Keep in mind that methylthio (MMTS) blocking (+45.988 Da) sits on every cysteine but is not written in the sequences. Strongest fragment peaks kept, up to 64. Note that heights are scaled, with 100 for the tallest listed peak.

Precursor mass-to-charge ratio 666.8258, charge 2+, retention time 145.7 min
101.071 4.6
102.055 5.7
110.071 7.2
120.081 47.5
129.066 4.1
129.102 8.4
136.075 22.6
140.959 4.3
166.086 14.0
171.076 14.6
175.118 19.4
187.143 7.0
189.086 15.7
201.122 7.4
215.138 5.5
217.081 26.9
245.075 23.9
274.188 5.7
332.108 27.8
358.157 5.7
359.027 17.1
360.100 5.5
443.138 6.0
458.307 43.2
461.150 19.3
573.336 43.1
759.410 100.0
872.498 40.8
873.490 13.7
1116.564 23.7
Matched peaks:
Imm-E: 102.055
y1: 175.118
a2: 189.086
b2: 217.081
int DE: 245.075
y2: 274.188
b3: 332.108
int DEL: 358.157
int DDE: 360.100
b4-H2O: 443.138
y4: 458.307
b4: 461.150
y5: 573.336
y6: 759.410
y7: 872.498
y9: 1116.564
Interpretation: TDDELWDALVR (prob. 99%)
PTMs: none
Precursor error: +1.0 ppm
Matched intensity: 70%
Bonds covered: 8 of 10
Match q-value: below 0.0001
Protein match: Oligomycin resistance ATP-dependent permease YOR1 (YOR1, P53049)
Organism: Saccharomyces cerevisiae
Observed mass: 1331.637 Da

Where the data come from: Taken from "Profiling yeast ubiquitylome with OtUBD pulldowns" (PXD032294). The sample was prepared from Saccharomyces cerevisiae. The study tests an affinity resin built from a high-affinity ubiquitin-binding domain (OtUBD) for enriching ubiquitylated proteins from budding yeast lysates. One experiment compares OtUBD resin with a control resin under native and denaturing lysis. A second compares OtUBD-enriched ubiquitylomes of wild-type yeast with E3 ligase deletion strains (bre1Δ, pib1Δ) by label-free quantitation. Conditions of this sample: material: whole cell lysate, affinity pulldown eluate; medium: YPD; time: mid-exponential phase. Digestion: trypsin. Analysis was carried out on Q Exactive.